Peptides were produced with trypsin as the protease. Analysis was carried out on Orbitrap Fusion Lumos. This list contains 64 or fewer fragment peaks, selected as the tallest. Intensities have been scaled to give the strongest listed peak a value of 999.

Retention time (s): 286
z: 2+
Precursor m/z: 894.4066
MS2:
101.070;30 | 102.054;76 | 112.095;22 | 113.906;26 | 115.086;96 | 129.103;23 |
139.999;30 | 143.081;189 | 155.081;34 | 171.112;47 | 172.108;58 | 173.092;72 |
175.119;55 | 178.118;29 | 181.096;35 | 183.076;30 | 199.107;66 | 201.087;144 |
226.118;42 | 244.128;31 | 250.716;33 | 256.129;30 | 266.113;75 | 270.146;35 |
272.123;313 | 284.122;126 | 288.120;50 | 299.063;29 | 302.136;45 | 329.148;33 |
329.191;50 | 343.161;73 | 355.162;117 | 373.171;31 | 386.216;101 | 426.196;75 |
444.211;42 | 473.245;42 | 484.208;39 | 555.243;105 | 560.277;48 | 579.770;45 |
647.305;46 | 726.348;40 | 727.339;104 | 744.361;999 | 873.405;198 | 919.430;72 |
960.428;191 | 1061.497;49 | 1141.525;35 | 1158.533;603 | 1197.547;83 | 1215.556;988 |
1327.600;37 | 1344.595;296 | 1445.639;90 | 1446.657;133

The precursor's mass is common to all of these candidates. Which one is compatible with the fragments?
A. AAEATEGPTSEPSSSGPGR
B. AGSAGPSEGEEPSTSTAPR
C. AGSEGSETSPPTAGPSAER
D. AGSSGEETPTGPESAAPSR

A, i.e. AAEATEGPTSEPSSSGPGR.

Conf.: 99%
Explained peaks: 102.054: immonium E; 115.086: a2; 143.081: b2; 155.081: int. GP; 171.112: int. PT-CO; 173.092: int. AT; 175.119: y1; 181.096: int. PT-H2O; 183.076: int. AE-H2O; 199.107: int. PT; 201.087: int. AE; 244.128: a3; 256.129: int. GPT; 266.113: int. EGP-H2O; 272.123: b3; 284.122: int. EGP; 288.120: int. TEG; 302.136: int. EAT; 329.191: y3; 343.161: b4; 373.171: int. AEAT; 386.216: y4; 426.196: b5-H2O; 444.211: b5; 473.245: y5; 555.243: b6-H2O; 560.277: y6; 579.770: y12^2+; 647.305: y7; 726.348: y8-H2O; 744.361: y8; 873.405: y9; 960.428: y10; 1158.533: y12; 1197.547: y13-H2O; 1215.556: y13; 1344.595: y14; 1445.639: y15